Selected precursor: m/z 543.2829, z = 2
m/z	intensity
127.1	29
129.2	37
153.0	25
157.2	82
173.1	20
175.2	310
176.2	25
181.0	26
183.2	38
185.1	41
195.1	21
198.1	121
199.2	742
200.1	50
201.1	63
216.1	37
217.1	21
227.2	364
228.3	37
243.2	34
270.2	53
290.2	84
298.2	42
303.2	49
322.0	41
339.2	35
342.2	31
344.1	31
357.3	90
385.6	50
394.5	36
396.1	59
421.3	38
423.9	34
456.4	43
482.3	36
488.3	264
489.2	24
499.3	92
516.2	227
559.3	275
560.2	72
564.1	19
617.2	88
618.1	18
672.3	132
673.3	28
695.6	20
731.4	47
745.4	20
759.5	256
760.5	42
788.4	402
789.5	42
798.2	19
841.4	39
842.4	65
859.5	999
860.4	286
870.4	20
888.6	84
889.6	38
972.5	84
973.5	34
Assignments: 175.2: y1 +R, 290.2: y2 +D, 516.2: y4 +PE, 617.2: y5 +T, 731.4: y6 +N, 788.4: y7 +G, 859.5: y8 +A, 972.5: y9 +L, 227.2: b2 +LL, 298.2: b3 +A, 157.2: y1-H2O, 499.3: y4-NH3, 357.3: y6-H2O(2+), 841.4: y8-H2O, 842.4: y8-NH3, 199.2: a2, 270.2: a3, 618.1: y5 isotope, 789.5: y7 isotope, 860.4: y8 isotope, 973.5: y9 isotope
ID: LLAGNTPEDR
Chance of being right: 99%
Could also be: none
Modified residues: none
Calculated monoisotopic mass: 1084.5513 Da
Precursor mass error: -0.0 ppm
Share of listed intensity explained: 63%
Bond coverage: 8 of 9
Protein's organism: Mycolicibacterium smegmatis
Neutral mass: 1084.551 Da
Stretches of unproven order: P7-E8

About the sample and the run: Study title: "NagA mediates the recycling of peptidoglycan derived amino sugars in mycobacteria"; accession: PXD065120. Organism(s): Mycolicibacterium smegmatis. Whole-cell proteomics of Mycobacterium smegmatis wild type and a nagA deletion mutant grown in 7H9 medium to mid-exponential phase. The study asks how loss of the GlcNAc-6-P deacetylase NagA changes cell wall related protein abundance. The peptides come from proteins digested with trypsin. Note that the instrument was Orbitrap Fusion. Fragment m/z values are accurate only to about 0.5.